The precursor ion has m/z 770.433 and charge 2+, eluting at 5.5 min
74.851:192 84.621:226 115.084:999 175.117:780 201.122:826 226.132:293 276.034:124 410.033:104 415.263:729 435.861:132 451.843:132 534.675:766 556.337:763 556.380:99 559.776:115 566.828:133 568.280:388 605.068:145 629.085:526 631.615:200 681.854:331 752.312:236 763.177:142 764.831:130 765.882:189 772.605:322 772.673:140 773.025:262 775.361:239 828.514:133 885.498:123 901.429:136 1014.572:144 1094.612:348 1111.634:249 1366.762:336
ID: TVVEPADRNAAIKR
Assignment confidence: 90%
PTMs: none | Molecular formula: C65H114N22O21 | Calculated monoisotopic mass: 1538.8529 Da | Cleavages seen: 5 of 13 | Neutral mass: 1538.851 Da
Annotated peaks: y1 = 175.117 | y7 = 828.514 | y9 = 1014.572 | y10 = 1111.634 | b2 = 201.122 | y10-NH3 = 1094.612

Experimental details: The peptides result from digestion with trypsin. The fragments were produced by CID.